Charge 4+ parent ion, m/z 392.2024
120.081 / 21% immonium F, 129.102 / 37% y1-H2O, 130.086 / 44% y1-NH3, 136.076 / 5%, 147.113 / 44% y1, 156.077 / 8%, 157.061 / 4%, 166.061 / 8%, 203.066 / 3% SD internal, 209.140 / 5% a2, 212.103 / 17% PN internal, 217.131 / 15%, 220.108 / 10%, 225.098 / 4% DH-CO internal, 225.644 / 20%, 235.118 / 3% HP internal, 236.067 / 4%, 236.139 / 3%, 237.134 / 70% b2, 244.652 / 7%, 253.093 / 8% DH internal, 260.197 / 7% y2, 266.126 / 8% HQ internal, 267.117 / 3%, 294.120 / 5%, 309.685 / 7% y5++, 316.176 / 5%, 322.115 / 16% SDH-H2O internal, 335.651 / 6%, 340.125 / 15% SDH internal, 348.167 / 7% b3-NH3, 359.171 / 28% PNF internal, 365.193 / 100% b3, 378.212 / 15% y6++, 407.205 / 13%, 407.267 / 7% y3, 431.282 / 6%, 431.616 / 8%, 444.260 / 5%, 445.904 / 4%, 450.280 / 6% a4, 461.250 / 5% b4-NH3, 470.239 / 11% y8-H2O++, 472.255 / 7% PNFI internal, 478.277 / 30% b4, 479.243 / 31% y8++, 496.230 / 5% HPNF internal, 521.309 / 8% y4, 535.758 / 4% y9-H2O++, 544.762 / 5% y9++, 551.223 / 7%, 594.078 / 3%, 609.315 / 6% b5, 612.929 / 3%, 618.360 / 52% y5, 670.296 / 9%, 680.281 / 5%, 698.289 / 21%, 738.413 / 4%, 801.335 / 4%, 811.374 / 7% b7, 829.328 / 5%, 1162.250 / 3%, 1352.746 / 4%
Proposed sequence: VHQLMSDHPNFIK
Confidence: 0.99
Alternatives: none
Mods: none | Chemical formula: C70H108N20O19S | Precursor mass error: -1.0 ppm | Bonds covered: 10 of 12 | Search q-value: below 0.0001 | Neutral mass: 1564.780 Da | Residues whose order the peaks leave open: V1-H2, S6-D7

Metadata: The digest was prepared with trypsin. Fragmentation by HCD; spectra measured on Orbitrap Exploris 480.